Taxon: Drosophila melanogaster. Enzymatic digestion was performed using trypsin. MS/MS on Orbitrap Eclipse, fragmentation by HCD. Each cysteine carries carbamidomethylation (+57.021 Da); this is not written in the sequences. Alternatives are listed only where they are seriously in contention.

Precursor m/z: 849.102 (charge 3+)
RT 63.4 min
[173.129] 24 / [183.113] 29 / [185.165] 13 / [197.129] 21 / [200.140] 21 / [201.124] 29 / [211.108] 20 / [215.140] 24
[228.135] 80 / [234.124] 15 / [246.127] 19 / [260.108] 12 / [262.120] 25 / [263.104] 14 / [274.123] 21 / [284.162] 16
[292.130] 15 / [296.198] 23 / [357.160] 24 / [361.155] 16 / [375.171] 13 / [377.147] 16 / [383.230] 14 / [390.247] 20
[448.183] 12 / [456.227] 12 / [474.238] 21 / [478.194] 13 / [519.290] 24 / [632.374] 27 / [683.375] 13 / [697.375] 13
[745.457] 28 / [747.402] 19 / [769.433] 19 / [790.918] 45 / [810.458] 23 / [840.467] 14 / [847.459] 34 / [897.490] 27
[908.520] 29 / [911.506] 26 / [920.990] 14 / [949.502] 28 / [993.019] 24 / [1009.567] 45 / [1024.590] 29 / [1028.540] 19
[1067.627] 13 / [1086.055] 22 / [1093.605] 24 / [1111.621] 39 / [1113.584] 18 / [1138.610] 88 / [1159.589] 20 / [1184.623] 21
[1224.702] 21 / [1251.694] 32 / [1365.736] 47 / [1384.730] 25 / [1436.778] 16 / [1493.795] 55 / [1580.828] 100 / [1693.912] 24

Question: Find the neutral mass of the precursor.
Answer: First m/z − 1.00728, then × 3: 2544.284 Da.

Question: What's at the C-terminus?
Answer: Arginine, symbol R.

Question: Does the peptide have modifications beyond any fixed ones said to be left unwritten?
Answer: None.

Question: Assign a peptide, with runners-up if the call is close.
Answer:
#1 INFDASGFISGANIETYLLEKSR [99%]

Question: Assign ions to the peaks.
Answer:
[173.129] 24 internal-IS-CO / [183.113] 29 internal-IS-H2O / [185.165] 13 n/a / [197.129] 21 n/a / [200.140] 21 a2 / [201.124] 29 internal-IS / [211.108] 20 b2-NH3 / [215.140] 24 n/a
[228.135] 80 b2 / [234.124] 15 internal-NF-CO / [246.127] 19 n/a / [260.108] 12 n/a / [262.120] 25 internal-NF / [263.104] 14 internal-FD / [274.123] 21 n/a / [284.162] 16 n/a
[292.130] 15 internal-SGF / [296.198] 23 n/a / [357.160] 24 n/a / [361.155] 16 n/a / [375.171] 13 n/a / [377.147] 16 internal-NFD / [383.230] 14 n/a / [390.247] 20 y3
[448.183] 12 internal-NFDA / [456.227] 12 n/a / [474.238] 21 n/a / [478.194] 13 n/a / [519.290] 24 y4 / [632.374] 27 y5 / [683.375] 13 y11++ / [697.375] 13 n/a
[745.457] 28 y6 / [747.402] 19 y13++ / [769.433] 19 n/a / [790.918] 45 y14++ / [810.458] 23 n/a / [840.467] 14 n/a / [847.459] 34 y15++ / [897.490] 27 n/a
[908.520] 29 y7 / [911.506] 26 n/a / [920.990] 14 y16++ / [949.502] 28 y17++ / [993.019] 24 y18++ / [1009.567] 45 y8 / [1024.590] 29 n/a / [1028.540] 19 y19++
[1067.627] 13 n/a / [1086.055] 22 y20++ / [1093.605] 24 n/a / [1111.621] 39 n/a / [1113.584] 18 n/a / [1138.610] 88 y9 / [1159.589] 20 y21++ / [1184.623] 21 n/a
[1224.702] 21 n/a / [1251.694] 32 y10 / [1365.736] 47 y11 / [1384.730] 25 n/a / [1436.778] 16 y12 / [1493.795] 55 y13 / [1580.828] 100 y14 / [1693.912] 24 y15